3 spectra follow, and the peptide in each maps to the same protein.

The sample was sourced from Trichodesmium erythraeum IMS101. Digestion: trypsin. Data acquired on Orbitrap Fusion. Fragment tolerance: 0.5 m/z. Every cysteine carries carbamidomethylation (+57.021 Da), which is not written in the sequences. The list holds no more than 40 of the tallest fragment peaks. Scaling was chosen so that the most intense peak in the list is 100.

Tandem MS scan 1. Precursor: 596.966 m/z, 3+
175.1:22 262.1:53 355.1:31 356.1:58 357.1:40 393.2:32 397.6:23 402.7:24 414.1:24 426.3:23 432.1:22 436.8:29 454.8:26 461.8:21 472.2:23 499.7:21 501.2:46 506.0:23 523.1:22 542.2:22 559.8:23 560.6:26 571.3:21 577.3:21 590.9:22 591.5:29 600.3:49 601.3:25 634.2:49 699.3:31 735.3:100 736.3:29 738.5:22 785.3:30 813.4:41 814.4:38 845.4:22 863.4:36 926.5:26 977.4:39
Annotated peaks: 175.1 [y1], 262.1 [y2], 432.1 [y8^2], 454.8 [b8-H2O^2], 501.2 [b4], 577.3 [y5], 590.9 [p-H2O^3], 600.3 [b5], 601.3 [b5 isotope], 634.2 [y6], 699.3 [b6], 735.3 [y7], 736.3 [y7 isotope], 813.4 [b7], 845.4 [y8-H2O], 863.4 [y8], 926.5 [b8]
Peptide call: SRQEVVNLQTGAEDSR
Match confidence: firm, 99%

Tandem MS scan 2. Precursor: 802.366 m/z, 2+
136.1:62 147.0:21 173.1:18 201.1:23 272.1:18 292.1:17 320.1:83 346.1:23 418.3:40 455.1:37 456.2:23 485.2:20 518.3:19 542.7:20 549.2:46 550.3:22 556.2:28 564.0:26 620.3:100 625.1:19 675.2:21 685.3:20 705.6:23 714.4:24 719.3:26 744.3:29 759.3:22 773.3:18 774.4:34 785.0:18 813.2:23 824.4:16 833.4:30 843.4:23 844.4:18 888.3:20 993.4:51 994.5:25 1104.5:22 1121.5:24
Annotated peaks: 136.1 [imm. Y], 147.0 [y1], 292.1 [a3], 320.1 [b3], 418.3 [y4], 455.1 [a4], 549.2 [y5], 550.3 [y5 isotope], 620.3 [y6], 719.3 [y7], 833.4 [y8], 993.4 [y9], 994.5 [y9 isotope], 1104.5 [y10-NH3], 1121.5 [y10]
Peptide call: FGDYQCNVAMSLAK
Match confidence: firm, 99%

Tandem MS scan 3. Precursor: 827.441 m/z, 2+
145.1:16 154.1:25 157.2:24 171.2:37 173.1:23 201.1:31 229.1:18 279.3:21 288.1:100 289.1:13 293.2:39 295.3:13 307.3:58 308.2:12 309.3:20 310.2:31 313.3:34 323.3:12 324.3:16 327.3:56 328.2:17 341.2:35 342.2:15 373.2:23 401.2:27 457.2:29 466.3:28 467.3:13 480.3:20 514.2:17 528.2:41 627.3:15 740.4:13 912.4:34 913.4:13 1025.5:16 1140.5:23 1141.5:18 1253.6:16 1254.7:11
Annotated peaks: 145.1 [a2], 173.1 [b2], 288.1 [b3], 310.2 [y2], 373.2 [a4], 401.2 [b4], 457.2 [y3], 514.2 [b5], 528.2 [y4], 627.3 [y5], 740.4 [y6], 912.4 [y8], 913.4 [y8 isotope], 1025.5 [y9], 1140.5 [y10], 1141.5 [y10 isotope], 1253.6 [y11], 1254.7 [y11 isotope]
Peptide call: TADILDIGDLVAFYK
Match confidence: firm, 99%

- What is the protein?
  Arginine--tRNA ligase (argS, Q10XL4).

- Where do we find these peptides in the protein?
  FGDYQCNVAMSLAK (39-52), TADILDIGDLVAFYK (187-201), SRQEVVNLQTGAEDSR (217-232).

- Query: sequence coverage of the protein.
  Coverage = 45/585 residues = 8%.